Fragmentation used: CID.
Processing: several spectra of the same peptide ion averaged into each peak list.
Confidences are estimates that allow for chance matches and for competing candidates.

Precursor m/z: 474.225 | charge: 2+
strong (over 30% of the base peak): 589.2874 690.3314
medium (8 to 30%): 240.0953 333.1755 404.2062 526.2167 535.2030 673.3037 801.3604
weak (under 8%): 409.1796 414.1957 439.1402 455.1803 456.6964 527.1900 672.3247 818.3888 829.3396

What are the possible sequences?
EQTNAAGEK
Conf.: 0.99
Lower-ranked matches: none close

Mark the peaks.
{"b2-H2O": 240.0953, "y3": 333.1755, "y4": 404.2062, "b4-H2O": 455.1803, "b5-H2O": 526.2167, "b5-NH3": 527.1900, "y6": 589.2874, "y7-H2O": 672.3247, "y7-NH3": 673.3037, "y7": 690.3314, "y8-NH3": 801.3604, "y8": 818.3888}

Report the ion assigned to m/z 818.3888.
The annotation at m/z 818.3888 is y8, which stands for the last 8 residues (QTNAAGEK), charge 1+.

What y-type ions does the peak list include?
y3, y4, y6, y7 and y8.